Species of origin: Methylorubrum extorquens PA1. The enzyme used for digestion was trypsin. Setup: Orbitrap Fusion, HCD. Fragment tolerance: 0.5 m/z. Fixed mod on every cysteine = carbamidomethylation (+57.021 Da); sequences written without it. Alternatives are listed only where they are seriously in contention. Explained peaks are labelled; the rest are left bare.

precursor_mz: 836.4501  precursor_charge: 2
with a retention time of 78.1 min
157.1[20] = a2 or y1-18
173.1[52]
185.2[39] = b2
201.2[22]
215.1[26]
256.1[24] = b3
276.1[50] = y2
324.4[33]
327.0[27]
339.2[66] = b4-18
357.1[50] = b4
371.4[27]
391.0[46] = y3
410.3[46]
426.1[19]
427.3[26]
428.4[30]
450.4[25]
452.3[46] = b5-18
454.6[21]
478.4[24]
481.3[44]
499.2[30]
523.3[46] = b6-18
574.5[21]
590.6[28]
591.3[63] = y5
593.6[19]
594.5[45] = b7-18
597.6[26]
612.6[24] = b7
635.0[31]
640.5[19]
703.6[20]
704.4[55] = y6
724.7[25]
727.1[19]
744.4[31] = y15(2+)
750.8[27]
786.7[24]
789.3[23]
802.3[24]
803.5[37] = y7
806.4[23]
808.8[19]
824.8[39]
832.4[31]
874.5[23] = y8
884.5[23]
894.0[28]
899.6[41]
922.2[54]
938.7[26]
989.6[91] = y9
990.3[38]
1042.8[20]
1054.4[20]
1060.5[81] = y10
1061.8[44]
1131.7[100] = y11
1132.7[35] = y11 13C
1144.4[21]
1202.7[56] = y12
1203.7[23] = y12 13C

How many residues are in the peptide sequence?
The peptide has 17 residues.

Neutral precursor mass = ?
1670.886 Da, from (m/z − 1.00728) × 2.

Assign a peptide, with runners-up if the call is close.
ALATLAAADAVLAEDTR [99%]

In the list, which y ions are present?
y2, y3, y5, y6, y7, y8, y9, y10, y11, y12 and y15.